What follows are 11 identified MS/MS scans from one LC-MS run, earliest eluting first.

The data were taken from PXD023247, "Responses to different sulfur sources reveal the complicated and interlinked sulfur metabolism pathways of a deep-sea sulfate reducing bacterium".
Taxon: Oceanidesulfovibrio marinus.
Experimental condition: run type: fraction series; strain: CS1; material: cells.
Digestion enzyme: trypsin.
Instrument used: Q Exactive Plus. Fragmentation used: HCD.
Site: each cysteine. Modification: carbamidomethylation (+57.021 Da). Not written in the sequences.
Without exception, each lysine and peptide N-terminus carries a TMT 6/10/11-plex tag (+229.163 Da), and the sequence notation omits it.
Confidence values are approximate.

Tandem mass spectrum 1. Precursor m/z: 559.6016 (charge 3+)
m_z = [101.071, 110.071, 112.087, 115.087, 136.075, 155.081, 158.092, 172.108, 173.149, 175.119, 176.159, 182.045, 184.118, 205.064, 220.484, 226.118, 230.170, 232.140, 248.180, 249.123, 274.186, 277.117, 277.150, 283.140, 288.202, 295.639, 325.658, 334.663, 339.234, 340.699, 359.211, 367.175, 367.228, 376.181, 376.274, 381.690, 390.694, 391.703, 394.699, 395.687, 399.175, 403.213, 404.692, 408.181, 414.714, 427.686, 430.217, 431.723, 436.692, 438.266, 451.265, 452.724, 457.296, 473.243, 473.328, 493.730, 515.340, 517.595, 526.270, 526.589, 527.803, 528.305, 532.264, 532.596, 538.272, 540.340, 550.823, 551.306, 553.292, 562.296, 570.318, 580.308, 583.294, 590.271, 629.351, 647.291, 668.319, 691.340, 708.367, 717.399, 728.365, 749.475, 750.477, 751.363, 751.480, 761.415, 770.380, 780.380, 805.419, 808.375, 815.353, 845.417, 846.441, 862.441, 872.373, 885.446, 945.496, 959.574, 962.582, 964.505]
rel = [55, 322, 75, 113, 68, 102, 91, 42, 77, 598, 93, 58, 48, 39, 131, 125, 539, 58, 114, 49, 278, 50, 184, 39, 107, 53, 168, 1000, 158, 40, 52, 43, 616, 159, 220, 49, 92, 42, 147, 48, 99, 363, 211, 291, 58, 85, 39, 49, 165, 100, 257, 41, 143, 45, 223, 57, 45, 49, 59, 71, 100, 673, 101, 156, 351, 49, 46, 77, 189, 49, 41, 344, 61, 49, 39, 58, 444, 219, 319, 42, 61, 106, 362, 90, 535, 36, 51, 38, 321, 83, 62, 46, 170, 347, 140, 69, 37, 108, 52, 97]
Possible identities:
  HADDM(+15.99)GPQEYIR (confidence 99%)
Modifications: oxidation on M5 | Elemental formula: C68[13C]4H110N19[15N]O24S | Explained intensity: 59% | Cleavages seen: 11 of 11
Interpreted peaks:
* 101.071 = immonium Q
* 110.071 = immonium H
* 112.087 = immonium R-NH3
* 136.075 = immonium Y
* 155.081 = int(GP)
* 158.092 = y1-NH3
* 175.119 = y1
* 184.118 = b1++
* 205.064 = int(M(+15.99)G)
* 226.118 = int(PQ)
* 230.170 = cleaved tag
* 277.150 = b3++
* 283.140 = int(GPQ)
* 288.202 = y2
* 325.658 = b4-H2O++
* 334.663 = b4++
* 339.234 = a1
* 367.228 = b1
* 394.699 = y6-NH3++
* 399.175 = b5-H2O++
* 403.213 = y6++
* 408.181 = b5++
* 427.686 = b6-H2O++
* 431.723 = y7++
* 436.692 = b6++
* 438.266 = b2
* 451.265 = y3
* 538.272 = prec-CH4SO+++
* 553.292 = b3
* 562.296 = y4-H2O
* 580.308 = y4
* 668.319 = b4
* 691.340 = y5-NH3
* 708.367 = y5
* 805.419 = y6
* 808.375 = b6-CH4SO
* 815.353 = b5
* 845.417 = y7-NH3
* 862.441 = y7
* 872.373 = b6

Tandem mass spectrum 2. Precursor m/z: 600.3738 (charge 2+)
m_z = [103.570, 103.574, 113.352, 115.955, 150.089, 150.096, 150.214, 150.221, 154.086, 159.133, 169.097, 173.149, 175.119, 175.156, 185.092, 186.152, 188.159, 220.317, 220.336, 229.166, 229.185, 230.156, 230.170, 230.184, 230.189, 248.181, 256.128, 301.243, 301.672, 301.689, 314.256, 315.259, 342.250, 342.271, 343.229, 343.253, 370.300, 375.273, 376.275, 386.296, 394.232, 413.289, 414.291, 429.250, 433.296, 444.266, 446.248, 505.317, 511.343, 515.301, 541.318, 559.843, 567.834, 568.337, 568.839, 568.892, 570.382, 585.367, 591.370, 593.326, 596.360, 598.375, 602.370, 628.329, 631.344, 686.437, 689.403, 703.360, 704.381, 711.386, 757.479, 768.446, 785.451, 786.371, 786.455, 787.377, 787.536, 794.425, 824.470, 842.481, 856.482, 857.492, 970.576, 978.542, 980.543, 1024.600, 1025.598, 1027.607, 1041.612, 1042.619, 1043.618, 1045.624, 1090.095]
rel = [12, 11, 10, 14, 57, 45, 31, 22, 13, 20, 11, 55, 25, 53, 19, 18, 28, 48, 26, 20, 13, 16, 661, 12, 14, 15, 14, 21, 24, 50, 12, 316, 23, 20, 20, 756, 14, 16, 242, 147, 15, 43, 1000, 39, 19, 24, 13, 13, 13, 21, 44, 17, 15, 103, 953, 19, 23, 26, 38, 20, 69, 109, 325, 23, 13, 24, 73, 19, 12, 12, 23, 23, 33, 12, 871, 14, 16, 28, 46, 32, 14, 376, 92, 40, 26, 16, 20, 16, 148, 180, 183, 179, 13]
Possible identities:
  LAPSPEK (confidence 99%)
Modifications: only the fixed ones | Elemental formula: C49[13C]8H96N10[15N]2O15 | Explained intensity: 60% | Cleavages seen: 6 of 6 | Taxon: Oceanidesulfovibrio marinus
Interpreted peaks:
* 169.097 = int(AP)
* 185.092 = int(PS)
* 230.170 = cleaved tag
* 256.128 = int(APS)
* 315.259 = a1
* 343.253 = b1
* 376.275 = y1
* 386.296 = a2
* 414.291 = b2
* 429.250 = y6++
* 505.317 = y2
* 511.343 = b3
* 570.382 = a4
* 591.370 = prec-H2O++
* 598.375 = b4
* 602.370 = y3
* 689.403 = y4
* 768.446 = y5-H2O
* 786.455 = y5
* 824.470 = b6
* 857.492 = y6

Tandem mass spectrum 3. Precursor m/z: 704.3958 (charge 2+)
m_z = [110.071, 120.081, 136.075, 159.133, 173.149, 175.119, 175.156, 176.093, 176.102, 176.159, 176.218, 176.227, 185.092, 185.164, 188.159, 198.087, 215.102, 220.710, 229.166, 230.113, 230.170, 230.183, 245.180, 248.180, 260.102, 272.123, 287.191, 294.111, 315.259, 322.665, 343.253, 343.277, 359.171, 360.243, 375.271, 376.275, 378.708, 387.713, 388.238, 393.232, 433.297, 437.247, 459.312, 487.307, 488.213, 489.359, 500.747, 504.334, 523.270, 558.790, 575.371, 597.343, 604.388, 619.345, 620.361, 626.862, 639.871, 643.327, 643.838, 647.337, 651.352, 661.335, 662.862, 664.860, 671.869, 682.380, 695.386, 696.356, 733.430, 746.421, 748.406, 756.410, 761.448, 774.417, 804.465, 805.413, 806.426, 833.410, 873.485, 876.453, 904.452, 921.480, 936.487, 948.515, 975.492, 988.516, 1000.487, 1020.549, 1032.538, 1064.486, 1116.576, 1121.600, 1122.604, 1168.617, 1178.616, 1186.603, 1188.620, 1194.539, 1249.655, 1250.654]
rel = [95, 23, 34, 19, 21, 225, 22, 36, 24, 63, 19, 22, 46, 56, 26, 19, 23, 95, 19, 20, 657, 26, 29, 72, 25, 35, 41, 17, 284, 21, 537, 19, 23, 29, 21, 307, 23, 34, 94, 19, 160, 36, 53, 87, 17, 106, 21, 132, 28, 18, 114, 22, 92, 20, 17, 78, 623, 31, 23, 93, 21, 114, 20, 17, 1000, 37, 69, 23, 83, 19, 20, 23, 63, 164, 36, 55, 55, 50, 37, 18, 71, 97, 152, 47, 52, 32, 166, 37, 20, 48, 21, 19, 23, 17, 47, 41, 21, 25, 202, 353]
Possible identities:
  GTVCWAAGK (confidence 99%)
Modifications: only the fixed ones | Elemental formula: C57[13C]8H104N14[15N]2O16S | Explained intensity: 27% | Cleavages seen: 8 of 8 | Taxon: Oceanidesulfovibrio marinus
Interpreted peaks:
* 230.170 = cleaved tag
* 287.191 = b1
* 360.243 = a2
* 376.275 = y1
* 388.238 = b2
* 433.297 = y2
* 459.312 = a3
* 487.307 = b3
* 504.334 = y3
* 575.371 = y4
* 619.345 = a4
* 647.337 = b4
* 695.386 = prec-H2O++
* 761.448 = y5
* 833.410 = b5
* 876.453 = a6
* 904.452 = b6
* 921.480 = y6
* 975.492 = b7
* 1020.549 = y7
* 1121.600 = y8
* 1122.604 = y8 13C

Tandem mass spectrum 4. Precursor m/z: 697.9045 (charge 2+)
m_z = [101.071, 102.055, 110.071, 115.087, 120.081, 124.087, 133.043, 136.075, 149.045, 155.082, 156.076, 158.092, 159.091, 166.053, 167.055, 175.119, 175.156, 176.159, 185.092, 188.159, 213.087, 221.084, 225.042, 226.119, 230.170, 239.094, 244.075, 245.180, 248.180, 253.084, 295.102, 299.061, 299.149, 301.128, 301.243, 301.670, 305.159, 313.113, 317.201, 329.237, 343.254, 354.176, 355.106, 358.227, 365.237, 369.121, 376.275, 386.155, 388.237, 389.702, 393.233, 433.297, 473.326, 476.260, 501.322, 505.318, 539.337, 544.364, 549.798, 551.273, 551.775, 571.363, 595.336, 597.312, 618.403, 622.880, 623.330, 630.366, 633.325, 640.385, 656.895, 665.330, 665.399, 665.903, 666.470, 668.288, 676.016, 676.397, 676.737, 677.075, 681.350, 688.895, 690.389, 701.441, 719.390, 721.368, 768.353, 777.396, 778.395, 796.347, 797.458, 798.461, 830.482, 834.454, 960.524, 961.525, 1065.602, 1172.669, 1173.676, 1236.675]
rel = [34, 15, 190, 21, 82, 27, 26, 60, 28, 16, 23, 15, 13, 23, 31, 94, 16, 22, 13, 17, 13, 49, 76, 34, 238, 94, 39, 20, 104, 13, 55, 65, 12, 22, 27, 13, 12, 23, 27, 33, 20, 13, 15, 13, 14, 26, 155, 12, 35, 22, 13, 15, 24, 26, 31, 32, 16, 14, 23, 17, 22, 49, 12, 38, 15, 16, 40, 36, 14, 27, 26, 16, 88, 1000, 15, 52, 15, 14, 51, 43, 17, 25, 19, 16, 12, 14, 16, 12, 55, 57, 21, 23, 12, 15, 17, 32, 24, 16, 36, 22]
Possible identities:
  SALEM(+15.99)LEK (confidence 90%)
Modifications: oxidation on M5 | Elemental formula: C55[13C]8H109N11[15N]2O19S | Explained intensity: 39% | Cleavages seen: 7 of 7
Interpreted peaks:
* 102.055 = immonium E
* 230.170 = cleaved tag
* 317.201 = b1
* 376.275 = y1
* 388.237 = b2
* 473.326 = a3
* 501.322 = b3
* 505.318 = y2
* 618.403 = y3
* 630.366 = b4
* 665.903 = prec-CH4SO++
* 688.895 = prec-H2O++
* 701.441 = y4-CH4SO
* 777.396 = b5
* 830.482 = y5-CH4SO

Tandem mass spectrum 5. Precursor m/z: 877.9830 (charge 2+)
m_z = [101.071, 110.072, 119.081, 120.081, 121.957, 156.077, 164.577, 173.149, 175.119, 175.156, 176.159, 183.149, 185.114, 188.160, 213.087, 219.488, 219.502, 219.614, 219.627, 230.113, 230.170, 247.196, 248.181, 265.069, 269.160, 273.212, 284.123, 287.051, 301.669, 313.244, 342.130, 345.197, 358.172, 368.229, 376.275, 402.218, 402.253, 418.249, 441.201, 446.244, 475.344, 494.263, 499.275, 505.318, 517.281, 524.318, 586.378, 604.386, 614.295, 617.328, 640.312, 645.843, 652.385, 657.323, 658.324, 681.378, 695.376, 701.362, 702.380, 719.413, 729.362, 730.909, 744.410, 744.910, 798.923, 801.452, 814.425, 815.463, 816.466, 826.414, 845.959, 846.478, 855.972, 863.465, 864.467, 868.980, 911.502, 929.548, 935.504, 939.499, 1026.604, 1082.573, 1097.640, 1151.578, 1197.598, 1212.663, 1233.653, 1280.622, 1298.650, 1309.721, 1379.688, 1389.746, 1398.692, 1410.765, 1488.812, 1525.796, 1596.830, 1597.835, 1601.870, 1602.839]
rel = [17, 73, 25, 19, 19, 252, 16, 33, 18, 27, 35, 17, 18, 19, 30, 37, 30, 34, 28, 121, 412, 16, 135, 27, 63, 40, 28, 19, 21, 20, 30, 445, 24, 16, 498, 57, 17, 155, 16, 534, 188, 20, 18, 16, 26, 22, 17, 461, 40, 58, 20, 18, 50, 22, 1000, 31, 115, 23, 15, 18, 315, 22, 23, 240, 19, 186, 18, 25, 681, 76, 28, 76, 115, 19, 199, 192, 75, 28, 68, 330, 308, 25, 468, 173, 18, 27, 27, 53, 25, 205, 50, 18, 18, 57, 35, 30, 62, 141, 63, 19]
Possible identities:
  DTPDAPIPDEVK (confidence 99%)
Modifications: only the fixed ones | Elemental formula: C72[13C]8H129N15[15N]2O26 | Explained intensity: 68% | Cleavages seen: 11 of 11 | Taxon: Oceanidesulfovibrio marinus
Interpreted peaks:
* 213.087 = int(PD)
* 230.170 = cleaved tag
* 284.123 = int(PDA)
* 342.130 = int(PDE)
* 345.197 = b1
* 376.275 = y1
* 418.249 = a2
* 441.201 = int(PDEV)
* 446.244 = b2
* 475.344 = y2
* 494.263 = int(PDAPI)
* 586.378 = y3-H2O
* 604.386 = y3
* 640.312 = b4-H2O
* 658.324 = b4
* 701.362 = a5
* 702.380 = y4-NH3
* 719.413 = y4
* 729.362 = b5
* 816.466 = y5
* 826.414 = b6
* 868.980 = prec-H2O++
* 911.502 = a7
* 929.548 = y6
* 939.499 = b7
* 1026.604 = y7
* 1097.640 = y8
* 1151.578 = b9
* 1212.663 = y9
* 1280.622 = b10
* 1309.721 = y10
* 1379.688 = b11
* 1410.765 = y11

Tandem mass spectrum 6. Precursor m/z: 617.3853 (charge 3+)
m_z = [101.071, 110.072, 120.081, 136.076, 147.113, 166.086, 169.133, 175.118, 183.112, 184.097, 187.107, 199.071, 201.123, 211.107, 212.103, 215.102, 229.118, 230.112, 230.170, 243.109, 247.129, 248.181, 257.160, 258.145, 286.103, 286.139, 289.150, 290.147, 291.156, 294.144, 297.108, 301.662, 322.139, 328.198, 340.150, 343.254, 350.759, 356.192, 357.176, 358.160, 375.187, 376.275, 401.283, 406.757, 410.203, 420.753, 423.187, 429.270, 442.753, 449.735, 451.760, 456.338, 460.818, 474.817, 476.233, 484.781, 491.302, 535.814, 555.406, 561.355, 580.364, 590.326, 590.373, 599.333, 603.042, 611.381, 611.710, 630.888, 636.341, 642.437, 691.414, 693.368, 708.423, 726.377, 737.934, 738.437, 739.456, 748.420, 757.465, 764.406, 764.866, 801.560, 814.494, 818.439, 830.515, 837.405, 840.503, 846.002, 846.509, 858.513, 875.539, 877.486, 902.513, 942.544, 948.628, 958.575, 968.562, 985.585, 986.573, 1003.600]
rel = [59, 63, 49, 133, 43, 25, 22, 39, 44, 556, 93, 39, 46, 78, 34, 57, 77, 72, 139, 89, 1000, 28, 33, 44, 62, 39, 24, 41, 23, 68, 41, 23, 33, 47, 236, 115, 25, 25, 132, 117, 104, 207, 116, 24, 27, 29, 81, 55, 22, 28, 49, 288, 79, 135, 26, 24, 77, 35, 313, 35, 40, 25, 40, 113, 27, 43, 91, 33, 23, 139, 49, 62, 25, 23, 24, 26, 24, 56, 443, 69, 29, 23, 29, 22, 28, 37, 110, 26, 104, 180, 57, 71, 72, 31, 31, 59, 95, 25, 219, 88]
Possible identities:
  KLTFPNTVDK (confidence 90%)
Modifications: only the fixed ones | Elemental formula: C77[13C]12H147N16[15N]3O22 | Explained intensity: 15% | Cleavages seen: 7 of 9
Interpreted peaks:
* 120.081 = immonium F
* 230.170 = cleaved tag
* 350.759 = b2++
* 376.275 = y1
* 401.283 = b3++
* 442.753 = y6-H2O++
* 451.760 = y6++
* 474.817 = b4++
* 491.302 = y2
* 580.364 = b6++
* 590.373 = y3
* 611.381 = prec-H2O+++
* 611.710 = prec-NH3+++
* 630.888 = b7++
* 691.414 = y4
* 737.934 = b9++
* 738.437 = b9++ 13C
* 801.560 = b3
* 902.513 = y6
* 948.628 = b4

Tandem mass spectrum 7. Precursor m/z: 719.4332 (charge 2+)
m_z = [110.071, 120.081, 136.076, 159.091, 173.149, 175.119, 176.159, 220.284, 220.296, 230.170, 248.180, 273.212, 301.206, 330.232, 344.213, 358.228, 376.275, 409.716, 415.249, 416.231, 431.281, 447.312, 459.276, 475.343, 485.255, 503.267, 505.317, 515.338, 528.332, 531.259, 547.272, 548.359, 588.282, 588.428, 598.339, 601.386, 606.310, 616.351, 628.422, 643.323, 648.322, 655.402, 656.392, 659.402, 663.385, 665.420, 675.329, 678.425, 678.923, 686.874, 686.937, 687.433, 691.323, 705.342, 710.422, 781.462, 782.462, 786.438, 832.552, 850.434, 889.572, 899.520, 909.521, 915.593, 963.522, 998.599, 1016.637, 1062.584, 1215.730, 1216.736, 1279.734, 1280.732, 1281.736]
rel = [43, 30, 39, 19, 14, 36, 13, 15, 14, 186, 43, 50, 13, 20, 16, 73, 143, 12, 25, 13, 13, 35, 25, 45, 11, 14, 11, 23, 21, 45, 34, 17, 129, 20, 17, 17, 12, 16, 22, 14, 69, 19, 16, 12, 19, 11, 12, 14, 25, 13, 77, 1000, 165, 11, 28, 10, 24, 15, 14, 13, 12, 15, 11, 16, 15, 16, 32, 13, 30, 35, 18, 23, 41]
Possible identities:
  QTM(+15.99)IMIVK (confidence 90%)
Modifications: oxidation on M3 | Elemental formula: C58[13C]8H118N12[15N]2O16S2 | Explained intensity: 53% | Cleavages seen: 6 of 7
Interpreted peaks:
* 230.170 = cleaved tag
* 330.232 = a1
* 358.228 = b1
* 376.275 = y1
* 431.281 = a2
* 459.276 = b2
* 475.343 = y2
* 588.428 = y3
* 606.310 = b3
* 687.433 = prec-CH4SO++
* 710.422 = prec-H2O++
* 786.438 = b5-CH4SO
* 832.552 = y5
* 850.434 = b5
* 899.520 = b6-CH4SO
* 915.593 = y6-CH4SO
* 963.522 = b6
* 1016.637 = y7-CH4SO
* 1062.584 = b7

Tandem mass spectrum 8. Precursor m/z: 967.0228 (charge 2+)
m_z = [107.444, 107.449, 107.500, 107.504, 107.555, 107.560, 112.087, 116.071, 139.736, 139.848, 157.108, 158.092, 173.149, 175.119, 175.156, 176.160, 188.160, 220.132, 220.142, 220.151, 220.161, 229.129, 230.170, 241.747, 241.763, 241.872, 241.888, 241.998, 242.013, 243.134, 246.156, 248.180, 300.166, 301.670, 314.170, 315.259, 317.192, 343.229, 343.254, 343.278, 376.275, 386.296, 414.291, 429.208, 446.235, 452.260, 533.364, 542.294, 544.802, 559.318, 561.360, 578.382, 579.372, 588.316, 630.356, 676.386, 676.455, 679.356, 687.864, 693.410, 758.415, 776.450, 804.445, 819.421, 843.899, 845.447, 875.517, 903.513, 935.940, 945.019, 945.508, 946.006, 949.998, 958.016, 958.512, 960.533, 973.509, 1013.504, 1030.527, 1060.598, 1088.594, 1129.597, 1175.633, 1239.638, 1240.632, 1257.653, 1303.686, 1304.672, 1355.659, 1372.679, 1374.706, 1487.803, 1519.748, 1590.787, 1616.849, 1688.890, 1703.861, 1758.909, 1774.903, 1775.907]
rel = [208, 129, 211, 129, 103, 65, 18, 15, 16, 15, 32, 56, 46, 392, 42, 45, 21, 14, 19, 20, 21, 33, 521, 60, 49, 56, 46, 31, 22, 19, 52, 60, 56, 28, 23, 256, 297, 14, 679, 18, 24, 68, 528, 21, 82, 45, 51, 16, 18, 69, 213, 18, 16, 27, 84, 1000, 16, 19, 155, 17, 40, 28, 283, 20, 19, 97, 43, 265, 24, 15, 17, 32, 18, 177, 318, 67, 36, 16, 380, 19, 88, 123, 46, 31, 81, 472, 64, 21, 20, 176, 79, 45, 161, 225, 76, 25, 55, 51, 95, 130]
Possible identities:
  LAFDQVGQSQALEAAR (confidence 99%)
Modifications: only the fixed ones | Elemental formula: C81[13C]4H138N23[15N]O27 | Explained intensity: 77% | Cleavages seen: 15 of 15 | Taxon: Oceanidesulfovibrio marinus
Interpreted peaks:
* 112.087 = immonium R-NH3
* 157.108 = y1-H2O
* 158.092 = y1-NH3
* 175.119 = y1
* 229.129 = y2-NH3
* 230.170 = cleaved tag
* 243.134 = int(LE)
* 246.156 = y2
* 300.166 = y3-NH3
* 314.170 = int(ALE)
* 315.259 = a1
* 317.192 = y3
* 343.254 = b1
* 386.296 = a2
* 414.291 = b2
* 429.208 = y4-NH3
* 446.235 = y4
* 533.364 = a3
* 542.294 = y5-NH3
* 559.318 = y5
* 561.360 = b3
* 630.356 = y6
* 676.386 = b4
* 758.415 = y7
* 776.450 = a5
* 804.445 = b5
* 845.447 = y8
* 875.517 = a6
* 903.513 = b6
* 958.016 = prec-H2O++
* 958.512 = prec-NH3++
* 960.533 = b7
* 973.509 = y9
* 1013.504 = y10-NH3
* 1030.527 = y10
* 1060.598 = a8
* 1088.594 = b8
* 1129.597 = y11
* 1175.633 = b9
* 1239.638 = y12-H2O
* 1240.632 = y12-NH3
* 1257.653 = y12
* 1303.686 = b10
* 1355.659 = y13-NH3
* 1372.679 = y13
* 1487.803 = b12
* 1519.748 = y14
* 1590.787 = y15
* 1616.849 = b13
* 1758.909 = b15

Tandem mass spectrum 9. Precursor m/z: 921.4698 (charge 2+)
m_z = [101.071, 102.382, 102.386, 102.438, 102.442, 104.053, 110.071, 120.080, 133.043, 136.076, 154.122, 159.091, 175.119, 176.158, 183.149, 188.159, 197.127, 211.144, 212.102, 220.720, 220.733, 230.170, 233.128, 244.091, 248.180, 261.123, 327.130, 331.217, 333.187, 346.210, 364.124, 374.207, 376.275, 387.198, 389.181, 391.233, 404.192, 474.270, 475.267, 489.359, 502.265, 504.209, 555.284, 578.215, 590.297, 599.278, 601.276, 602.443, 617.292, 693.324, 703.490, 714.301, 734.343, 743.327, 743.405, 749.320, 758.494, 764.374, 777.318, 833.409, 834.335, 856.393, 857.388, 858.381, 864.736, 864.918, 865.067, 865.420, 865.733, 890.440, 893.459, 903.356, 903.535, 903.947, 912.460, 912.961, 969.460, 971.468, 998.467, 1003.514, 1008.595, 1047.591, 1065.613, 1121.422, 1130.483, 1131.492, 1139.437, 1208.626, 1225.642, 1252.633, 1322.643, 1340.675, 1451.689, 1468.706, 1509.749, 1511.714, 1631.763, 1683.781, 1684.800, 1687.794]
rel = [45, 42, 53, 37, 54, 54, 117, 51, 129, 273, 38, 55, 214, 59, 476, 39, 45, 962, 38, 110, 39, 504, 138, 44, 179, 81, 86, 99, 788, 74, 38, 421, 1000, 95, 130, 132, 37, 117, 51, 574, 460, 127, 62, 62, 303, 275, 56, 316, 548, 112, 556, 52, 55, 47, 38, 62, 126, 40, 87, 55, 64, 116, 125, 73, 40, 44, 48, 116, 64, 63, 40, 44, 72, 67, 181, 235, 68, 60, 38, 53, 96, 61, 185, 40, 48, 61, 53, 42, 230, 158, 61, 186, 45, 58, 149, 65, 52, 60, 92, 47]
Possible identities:
  TGSDGSVGIMFIDGTR (confidence 99%)
Modifications: only the fixed ones | Elemental formula: C75[13C]4H129N20[15N]O27S | Explained intensity: 20% | Cleavages seen: 6 of 15 | Taxon: Oceanidesulfovibrio marinus
Interpreted peaks:
* 104.053 = immonium M
* 120.080 = immonium F
* 175.119 = y1
* 230.170 = cleaved tag
* 331.217 = b1
* 333.187 = y3
* 475.267 = b3
* 590.297 = b4
* 890.440 = b8
* 912.460 = prec-H2O++
* 912.961 = prec-H2O++ 13C
* 1252.633 = y12
* 1509.749 = b13
* 1511.714 = y15

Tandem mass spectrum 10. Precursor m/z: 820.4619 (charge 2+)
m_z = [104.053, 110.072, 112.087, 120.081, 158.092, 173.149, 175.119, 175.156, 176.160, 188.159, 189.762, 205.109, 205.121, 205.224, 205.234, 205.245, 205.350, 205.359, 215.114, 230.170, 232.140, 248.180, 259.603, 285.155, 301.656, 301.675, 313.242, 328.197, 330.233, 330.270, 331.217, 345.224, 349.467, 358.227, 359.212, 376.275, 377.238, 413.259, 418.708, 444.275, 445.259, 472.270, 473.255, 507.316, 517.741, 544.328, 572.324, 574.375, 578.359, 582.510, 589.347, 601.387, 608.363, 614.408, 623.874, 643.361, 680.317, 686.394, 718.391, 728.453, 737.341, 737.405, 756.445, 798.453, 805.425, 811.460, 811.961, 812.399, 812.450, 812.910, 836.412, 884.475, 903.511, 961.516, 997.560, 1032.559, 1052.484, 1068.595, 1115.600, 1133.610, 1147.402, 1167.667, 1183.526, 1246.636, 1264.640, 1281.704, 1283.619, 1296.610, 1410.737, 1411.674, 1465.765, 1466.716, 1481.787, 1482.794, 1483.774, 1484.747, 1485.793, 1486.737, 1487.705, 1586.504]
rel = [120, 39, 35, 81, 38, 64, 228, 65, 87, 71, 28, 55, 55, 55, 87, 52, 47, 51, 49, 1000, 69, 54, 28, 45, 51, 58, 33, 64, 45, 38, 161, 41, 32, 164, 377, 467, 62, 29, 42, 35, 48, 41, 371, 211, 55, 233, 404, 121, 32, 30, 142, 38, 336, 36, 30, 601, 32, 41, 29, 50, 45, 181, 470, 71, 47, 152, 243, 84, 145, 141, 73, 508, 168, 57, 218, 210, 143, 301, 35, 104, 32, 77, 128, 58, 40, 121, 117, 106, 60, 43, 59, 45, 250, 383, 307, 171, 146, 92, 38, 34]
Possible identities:
  ENVAIFETMK (confidence 99%)
Modifications: only the fixed ones | Elemental formula: C68[13C]8H124N14[15N]2O21S | Explained intensity: 58% | Cleavages seen: 9 of 9 | Taxon: Oceanidesulfovibrio marinus
Interpreted peaks:
* 104.053 = immonium M
* 120.081 = immonium F
* 230.170 = cleaved tag
* 285.155 = int(NVA)
* 331.217 = a1
* 359.212 = b1
* 376.275 = y1
* 445.259 = a2
* 473.255 = b2
* 507.316 = y2
* 544.328 = a3
* 572.324 = b3
* 608.363 = y3
* 643.361 = b4
* 728.453 = a5
* 737.405 = y4
* 756.445 = b5
* 811.460 = prec-H2O++
* 811.961 = prec-H2O++ 13C
* 884.475 = y5
* 903.511 = b6
* 997.560 = y6
* 1032.559 = b7
* 1068.595 = y7
* 1115.600 = b8-H2O
* 1133.610 = b8
* 1167.667 = y8
* 1246.636 = b9-H2O
* 1264.640 = b9
* 1281.704 = y9

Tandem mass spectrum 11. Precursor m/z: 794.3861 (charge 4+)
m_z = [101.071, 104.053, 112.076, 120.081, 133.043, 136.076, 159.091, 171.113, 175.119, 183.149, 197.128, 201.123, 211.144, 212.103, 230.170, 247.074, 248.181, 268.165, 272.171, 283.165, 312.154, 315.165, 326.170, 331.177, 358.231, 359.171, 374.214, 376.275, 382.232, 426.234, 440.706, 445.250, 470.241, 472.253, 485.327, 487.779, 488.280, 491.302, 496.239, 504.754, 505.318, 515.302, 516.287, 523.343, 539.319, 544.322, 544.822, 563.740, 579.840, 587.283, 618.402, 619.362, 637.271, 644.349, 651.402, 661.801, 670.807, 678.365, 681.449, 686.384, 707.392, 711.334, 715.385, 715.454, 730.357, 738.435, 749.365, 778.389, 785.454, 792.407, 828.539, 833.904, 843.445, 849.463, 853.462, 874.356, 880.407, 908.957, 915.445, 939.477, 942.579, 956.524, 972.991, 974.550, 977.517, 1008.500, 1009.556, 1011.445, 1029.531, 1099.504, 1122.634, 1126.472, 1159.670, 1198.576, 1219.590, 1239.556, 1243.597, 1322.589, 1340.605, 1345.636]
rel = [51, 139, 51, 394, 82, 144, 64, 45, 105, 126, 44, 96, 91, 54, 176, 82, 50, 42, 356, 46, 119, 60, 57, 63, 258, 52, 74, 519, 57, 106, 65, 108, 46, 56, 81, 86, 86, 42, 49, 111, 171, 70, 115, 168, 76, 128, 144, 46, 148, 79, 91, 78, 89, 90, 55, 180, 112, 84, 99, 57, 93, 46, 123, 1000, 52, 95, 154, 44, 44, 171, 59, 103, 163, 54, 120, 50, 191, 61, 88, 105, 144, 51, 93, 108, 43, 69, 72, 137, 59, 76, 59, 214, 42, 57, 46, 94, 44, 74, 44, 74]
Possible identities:
  VDAYNFCVFPGGFLDGDDLGAAQAAAQR (confidence 99%)
Modifications: only the fixed ones | Elemental formula: C138[13C]4H209N36[15N]O44S | Explained intensity: 26% | Cleavages seen: 16 of 27
Interpreted peaks:
* 101.071 = immonium Q
* 120.081 = immonium F
* 133.043 = immonium C(cam)
* 136.076 = immonium Y
* 175.119 = y1
* 212.103 = int(PGG)
* 230.170 = cleaved tag
* 359.171 = int(FPGG)
* 374.214 = y3
* 445.250 = y4
* 472.253 = int(PGGFL)
* 515.302 = b3
* 516.287 = y5
* 587.283 = int(PGGFLD)
* 644.349 = y6
* 670.807 = y14-H2O++
* 678.365 = b4
* 715.385 = y7
* 792.407 = b5
* 843.445 = y9
* 915.445 = y19++
* 939.477 = b6
* 956.524 = y10
* 1099.504 = b7
* 1198.576 = b8
* 1243.597 = y13
* 1340.605 = y14-H2O
* 1345.636 = b9